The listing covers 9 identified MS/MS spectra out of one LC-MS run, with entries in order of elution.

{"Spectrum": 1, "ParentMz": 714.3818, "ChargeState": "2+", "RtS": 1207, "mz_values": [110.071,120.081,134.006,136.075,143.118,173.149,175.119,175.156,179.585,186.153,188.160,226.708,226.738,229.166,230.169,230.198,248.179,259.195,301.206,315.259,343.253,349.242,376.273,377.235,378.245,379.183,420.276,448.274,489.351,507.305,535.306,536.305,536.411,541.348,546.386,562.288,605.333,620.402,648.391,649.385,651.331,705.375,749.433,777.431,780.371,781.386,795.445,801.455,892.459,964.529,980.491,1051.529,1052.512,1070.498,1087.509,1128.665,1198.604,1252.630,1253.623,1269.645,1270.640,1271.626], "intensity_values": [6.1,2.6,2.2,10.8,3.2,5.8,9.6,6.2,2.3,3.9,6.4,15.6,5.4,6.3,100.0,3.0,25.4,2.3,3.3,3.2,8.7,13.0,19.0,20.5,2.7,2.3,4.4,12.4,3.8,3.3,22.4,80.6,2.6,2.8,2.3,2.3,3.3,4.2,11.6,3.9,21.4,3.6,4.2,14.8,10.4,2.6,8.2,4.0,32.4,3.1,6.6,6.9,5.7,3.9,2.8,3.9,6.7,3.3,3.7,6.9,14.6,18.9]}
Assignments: 376.273 is y1 +K[TMT6plex], 536.305 is y2 +C[Carbamidomethyl], 651.331 is y3 +N[Deamidated], 780.371 is y4 +E, 980.491 is y6 +SI, 1051.529 is y7 +A, 377.235 is b1 +[TMT6plex]-F, 448.274 is b2 +A, 535.306 is b3 +S, 648.391 is b4 +I, 777.431 is b5 +E, 892.459 is b6 +N[Deamidated], 349.242 is a1, 420.276 is a2, 507.305 is a3, 620.402 is a4, 749.433 is a5, 705.375 is precursor-H2O(2+), 120.081 is immonium F, 230.169 is tag ion, 378.245 is b1+i, 649.385 is b4+i, 781.386 is y4+i
Best candidate: [TMT6plex]-FASIEN[Deamidated]C[Carbamidomethyl]K[TMT6plex] (99%)

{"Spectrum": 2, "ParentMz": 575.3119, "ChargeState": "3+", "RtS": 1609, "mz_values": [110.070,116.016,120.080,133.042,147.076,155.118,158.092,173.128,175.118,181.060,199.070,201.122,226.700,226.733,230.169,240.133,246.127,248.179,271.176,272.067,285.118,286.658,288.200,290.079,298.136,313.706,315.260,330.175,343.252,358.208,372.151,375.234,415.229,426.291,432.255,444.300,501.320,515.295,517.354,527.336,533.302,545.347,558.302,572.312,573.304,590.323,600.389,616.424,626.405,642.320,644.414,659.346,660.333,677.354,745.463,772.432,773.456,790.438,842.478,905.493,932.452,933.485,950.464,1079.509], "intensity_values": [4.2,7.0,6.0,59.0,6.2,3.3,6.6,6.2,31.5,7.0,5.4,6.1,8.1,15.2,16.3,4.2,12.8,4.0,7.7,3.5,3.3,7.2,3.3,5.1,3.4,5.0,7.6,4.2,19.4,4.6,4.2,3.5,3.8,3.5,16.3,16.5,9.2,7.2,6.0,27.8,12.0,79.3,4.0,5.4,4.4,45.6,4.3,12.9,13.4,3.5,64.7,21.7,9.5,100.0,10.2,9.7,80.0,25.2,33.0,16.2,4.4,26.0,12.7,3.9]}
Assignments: 175.118 is y1 +R, 288.200 is y2 +L, 375.234 is y3 +S, 432.255 is y4 +G, 533.302 is y5 +T, 590.323 is y6 +G, 677.354 is y7 +S, 790.438 is y8 +L, 950.464 is y9 +C[Carbamidomethyl], 1079.509 is y10 +E, 343.252 is b1 +[TMT6plex]-I, 444.300 is b2 +T, 545.347 is b3 +T, 644.414 is b4 +V, 773.456 is b5 +E, 933.485 is b6 +C[Carbamidomethyl], 158.092 is y1-NH3, 271.176 is y2-NH3, 358.208 is y3-NH3, 415.229 is y4-NH3, 515.295 is y5-H2O, 572.312 is y6-H2O, 286.658 is y6-H2O(2+), 659.346 is y7-H2O, 660.333 is y7-NH3, 330.175 is y7-H2O(2+), 772.432 is y8-H2O, 932.452 is y9-H2O, 426.291 is b2-H2O, 527.336 is b3-H2O, 626.405 is b4-H2O, 315.260 is a1, 517.354 is a3, 616.424 is a4, 745.463 is a5, 905.493 is a6, 173.128 is int TV-CO, 201.122 is int TV, 272.067 is int EC[Carbamidomethyl]-H2O, 290.079 is int EC[Carbamidomethyl], 133.042 is immonium C(cam), 230.169 is tag ion
Best candidate: [TMT6plex]-ITTVEC[Carbamidomethyl]LSGTGSLR selected as M+1 (99%)

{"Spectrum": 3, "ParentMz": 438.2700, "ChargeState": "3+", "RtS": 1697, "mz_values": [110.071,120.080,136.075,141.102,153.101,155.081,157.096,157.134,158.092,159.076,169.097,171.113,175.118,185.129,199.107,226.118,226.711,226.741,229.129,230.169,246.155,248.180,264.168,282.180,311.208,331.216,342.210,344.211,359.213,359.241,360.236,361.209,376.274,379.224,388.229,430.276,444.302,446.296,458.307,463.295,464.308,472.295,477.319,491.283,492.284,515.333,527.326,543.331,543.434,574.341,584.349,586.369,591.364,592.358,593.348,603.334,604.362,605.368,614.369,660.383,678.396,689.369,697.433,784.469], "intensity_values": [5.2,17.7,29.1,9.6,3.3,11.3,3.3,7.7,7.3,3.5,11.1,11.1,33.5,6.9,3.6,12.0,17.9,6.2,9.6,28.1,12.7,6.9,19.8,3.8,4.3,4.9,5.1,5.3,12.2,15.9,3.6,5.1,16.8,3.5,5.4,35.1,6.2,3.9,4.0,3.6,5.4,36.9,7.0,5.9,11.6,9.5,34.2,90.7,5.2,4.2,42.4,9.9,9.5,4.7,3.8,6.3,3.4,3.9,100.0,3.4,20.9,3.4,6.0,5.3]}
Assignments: 175.118 is y1 +R, 246.155 is y2 +A, 359.241 is y3 +L, 430.276 is y4 +A, 527.326 is y5 +P, 264.168 is y5(2+), 584.349 is y6 +G, 697.433 is y7 +I, 359.213 is b1 +[TMT6plex]-E, 472.295 is b2 +L, 543.331 is b3 +A, 614.369 is b4 +A, 784.469 is b6 +IG, 158.092 is y1-NH3, 229.129 is y2-NH3, 342.210 is y3-NH3, 331.216 is a1, 444.302 is a2, 515.333 is a3, 586.369 is a4, 141.102 is int PA-CO, 155.081 is int GP, 157.134 is int LA-CO, 169.097 is int PA, 171.113 is int IG, 185.129 is int LA, 226.118 is int GPA, 282.180 is int PAL, 230.169 is tag ion
Best candidate: [TMT6plex]-ELAAIGPALAR selected as M+2 (99%)

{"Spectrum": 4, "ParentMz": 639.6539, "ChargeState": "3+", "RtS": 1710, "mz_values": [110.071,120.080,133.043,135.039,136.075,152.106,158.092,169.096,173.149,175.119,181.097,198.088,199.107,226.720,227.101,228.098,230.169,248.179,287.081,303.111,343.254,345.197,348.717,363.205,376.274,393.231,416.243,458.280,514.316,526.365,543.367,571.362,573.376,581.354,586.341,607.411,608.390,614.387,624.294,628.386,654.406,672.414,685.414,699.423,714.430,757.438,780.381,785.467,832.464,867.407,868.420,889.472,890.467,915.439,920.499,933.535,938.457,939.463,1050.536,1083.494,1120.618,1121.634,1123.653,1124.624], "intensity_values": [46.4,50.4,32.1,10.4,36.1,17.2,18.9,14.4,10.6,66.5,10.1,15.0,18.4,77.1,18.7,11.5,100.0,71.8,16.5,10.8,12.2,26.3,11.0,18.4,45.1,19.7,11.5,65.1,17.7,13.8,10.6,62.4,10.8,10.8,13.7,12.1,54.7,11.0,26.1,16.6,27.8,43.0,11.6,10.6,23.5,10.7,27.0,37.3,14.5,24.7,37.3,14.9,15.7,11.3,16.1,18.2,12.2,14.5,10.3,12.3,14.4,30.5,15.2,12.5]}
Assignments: 175.119 is y1 +R, 393.231 is y3 +AF, 624.294 is y5 +C[Carbamidomethyl]A, 780.381 is y7 +GV, 867.407 is y8 +S, 938.457 is y9 +A, 345.197 is b1 +[TMT6plex]-D, 458.280 is b2 +L, 571.362 is b3 +I, 672.414 is b4 +T, 832.464 is b5 +C[Carbamidomethyl], 889.472 is b6 +G, 158.092 is y1-NH3, 654.406 is b4-H2O, 543.367 is a3, 303.111 is int C[Carbamidomethyl]AA, 120.080 is immonium F, 133.043 is immonium C(cam), 230.169 is tag ion, 868.420 is y8+i, 890.467 is b6+i, 939.463 is y9+i
Best candidate: [TMT6plex]-DLITC[Carbamidomethyl]GSASGVC[Carbamidomethyl]AAFR selected as M+3 (99%)

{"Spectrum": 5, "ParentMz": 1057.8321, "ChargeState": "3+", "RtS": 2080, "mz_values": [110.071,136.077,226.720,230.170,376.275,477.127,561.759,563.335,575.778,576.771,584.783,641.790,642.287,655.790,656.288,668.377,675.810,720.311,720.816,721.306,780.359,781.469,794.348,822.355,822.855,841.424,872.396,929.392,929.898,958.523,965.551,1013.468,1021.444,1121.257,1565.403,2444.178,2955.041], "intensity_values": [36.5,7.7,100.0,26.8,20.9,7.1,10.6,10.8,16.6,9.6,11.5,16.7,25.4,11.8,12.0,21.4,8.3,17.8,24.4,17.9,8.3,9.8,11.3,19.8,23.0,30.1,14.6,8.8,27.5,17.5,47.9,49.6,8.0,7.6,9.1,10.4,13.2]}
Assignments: 376.275 is y1 +K[TMT6plex], 668.377 is y3 +YE, 781.469 is y4 +L, 965.551 is y6 +PS, 2444.178 is y19, 563.335 is b3 +[TMT6plex]-GYL, 841.424 is b5 +YD, 1013.468 is b7 +GD, 575.778 is b8(2+) +H, 655.790 is b9(2+) +C[Carbamidomethyl], 720.311 is b10(2+) +E, 822.355 is b12(2+) +FG, 929.392 is b14(2+) +VD, 110.071 is immonium H, 136.077 is immonium Y, 230.170 is tag ion, 656.288 is b9(2+)+i, 720.816 is b10(2+)+i, 721.306 is b10(2+)+2i, 822.855 is b12(2+)+i, 929.898 is b14(2+)+i
Best candidate: [TMT6plex]-GYLYDGDHC[Carbamidomethyl]EFGVDVTM[Oxidation]PSLYEK[TMT6plex] selected as M+2 (99%)

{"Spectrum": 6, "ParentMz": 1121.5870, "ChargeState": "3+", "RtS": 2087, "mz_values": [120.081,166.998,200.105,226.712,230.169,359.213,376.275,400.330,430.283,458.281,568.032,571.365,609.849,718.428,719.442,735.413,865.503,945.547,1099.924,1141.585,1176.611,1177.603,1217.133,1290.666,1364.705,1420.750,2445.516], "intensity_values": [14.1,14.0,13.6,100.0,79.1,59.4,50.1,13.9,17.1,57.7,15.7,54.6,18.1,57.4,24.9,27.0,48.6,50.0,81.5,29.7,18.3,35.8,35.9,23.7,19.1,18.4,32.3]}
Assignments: 376.275 is y1 +K[TMT6plex], 735.413 is y4 +TEE, 945.547 is y6 +PL, 359.213 is b1 +[TMT6plex]-E, 458.281 is b2 +V, 571.365 is b3 +L, 718.428 is b4 +F, 865.503 is b5 +F, 430.283 is a2, 200.105 is int AQ, 120.081 is immonium F, 230.169 is tag ion, 719.442 is b4+i
Best candidate: [TMT6plex]-EVLFFPAM[Oxidation]RPPQEESAAAQAPLTEEK[TMT6plex] selected as M+2 (85%); another sequence or form (15%)

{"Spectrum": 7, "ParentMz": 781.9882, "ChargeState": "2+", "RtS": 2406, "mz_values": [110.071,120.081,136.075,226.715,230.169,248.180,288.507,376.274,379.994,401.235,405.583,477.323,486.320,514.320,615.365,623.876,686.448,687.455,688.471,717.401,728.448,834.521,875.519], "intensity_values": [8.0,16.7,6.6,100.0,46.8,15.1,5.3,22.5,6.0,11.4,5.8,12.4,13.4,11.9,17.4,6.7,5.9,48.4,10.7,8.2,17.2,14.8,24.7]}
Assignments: 376.274 is y1 +K[TMT6plex], 477.323 is y2 +T, 687.455 is y4 +PL, 834.521 is y5 +F, 401.235 is b2 +[TMT6plex]-GN, 514.320 is b3 +I, 615.365 is b4 +T, 728.448 is b5 +L, 875.519 is b6 +F, 486.320 is a3, 120.081 is immonium F, 230.169 is tag ion
Best candidate: [TMT6plex]-GNITLFPLTK[TMT6plex] selected as M+1 (99%)

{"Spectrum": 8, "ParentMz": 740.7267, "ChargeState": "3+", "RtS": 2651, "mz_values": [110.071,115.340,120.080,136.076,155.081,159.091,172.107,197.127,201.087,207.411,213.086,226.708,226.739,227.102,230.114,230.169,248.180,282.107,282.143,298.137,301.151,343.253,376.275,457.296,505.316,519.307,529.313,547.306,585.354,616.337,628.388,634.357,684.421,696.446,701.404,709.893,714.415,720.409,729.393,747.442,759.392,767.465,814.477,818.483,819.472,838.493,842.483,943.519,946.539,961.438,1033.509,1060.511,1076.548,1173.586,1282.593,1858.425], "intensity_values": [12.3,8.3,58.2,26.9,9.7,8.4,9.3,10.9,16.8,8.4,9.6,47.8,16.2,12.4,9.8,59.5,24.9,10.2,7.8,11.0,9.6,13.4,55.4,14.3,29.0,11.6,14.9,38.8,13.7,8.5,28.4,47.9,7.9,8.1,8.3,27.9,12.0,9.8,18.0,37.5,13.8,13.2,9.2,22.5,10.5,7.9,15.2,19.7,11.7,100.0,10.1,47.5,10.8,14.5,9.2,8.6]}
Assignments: 376.275 is y1 +K[TMT6plex], 505.316 is y2 +E, 634.357 is y3 +E, 747.442 is y4 +L, 818.483 is y5 +A, 946.539 is y6 +Q, 547.306 is b2 +[TMT6plex]-W[Dioxidation]V, 759.392 is b4 +PD, 961.438 is b6 +SD, 1060.511 is b7 +V, 1173.586 is b8 +I, 519.307 is a2, 197.127 is int VP, 213.086 is int PD, 230.114 is int TQ, 301.151 is int TQA, 159.091 is immonium W, 230.169 is tag ion
Best candidate: [TMT6plex]-W[Dioxidation]VPDSDVITQALEEK[TMT6plex] (90%)

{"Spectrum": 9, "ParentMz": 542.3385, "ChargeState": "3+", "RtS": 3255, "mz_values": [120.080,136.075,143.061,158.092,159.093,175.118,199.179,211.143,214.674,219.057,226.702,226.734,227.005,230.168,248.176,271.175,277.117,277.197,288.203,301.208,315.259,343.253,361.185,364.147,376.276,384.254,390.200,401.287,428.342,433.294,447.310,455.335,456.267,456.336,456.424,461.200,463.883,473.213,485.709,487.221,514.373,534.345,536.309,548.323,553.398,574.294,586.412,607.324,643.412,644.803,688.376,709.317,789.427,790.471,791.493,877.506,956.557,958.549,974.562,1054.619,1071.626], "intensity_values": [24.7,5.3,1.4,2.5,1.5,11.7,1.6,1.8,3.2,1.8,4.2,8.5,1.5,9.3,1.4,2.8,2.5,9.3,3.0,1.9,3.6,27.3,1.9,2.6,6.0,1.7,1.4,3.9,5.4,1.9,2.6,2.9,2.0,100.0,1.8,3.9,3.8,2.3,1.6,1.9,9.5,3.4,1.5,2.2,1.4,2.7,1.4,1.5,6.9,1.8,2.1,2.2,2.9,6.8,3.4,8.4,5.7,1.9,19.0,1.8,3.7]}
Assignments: 175.118 is y1 +R, 288.203 is y2 +L, 401.287 is y3 +L, 514.373 is y4 +I, 643.412 is y5 +E, 790.471 is y6 +F, 877.506 is y7 +S, 974.562 is y8 +P, 1071.626 is y9 +P, 536.309 is y9(2+), 343.253 is b1 +[TMT6plex]-L, 456.336 is b2 +I, 553.398 is b3 +P, 158.092 is y1-NH3, 271.175 is y2-NH3, 384.254 is y3-NH3, 956.557 is y8-H2O, 315.259 is a1, 428.342 is a2, 211.143 is int IP, 277.117 is int FE, 364.147 is int SFE, 390.200 is int FEI, 461.200 is int PSFE, 120.080 is immonium F, 230.168 is tag ion
Best candidate: [TMT6plex]-LIPPPSFEILLR selected as M+1 (99%)

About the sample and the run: The sample was sourced from Arabidopsis thaliana. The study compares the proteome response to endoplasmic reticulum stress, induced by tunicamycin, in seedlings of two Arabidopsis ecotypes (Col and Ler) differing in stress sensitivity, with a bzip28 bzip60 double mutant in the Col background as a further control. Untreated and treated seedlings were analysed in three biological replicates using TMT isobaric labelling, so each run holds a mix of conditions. Sample details: material: whole seedlings. The protein sample was treated with trypsin for digestion. Which instrument and fragmentation? Q Exactive and HCD.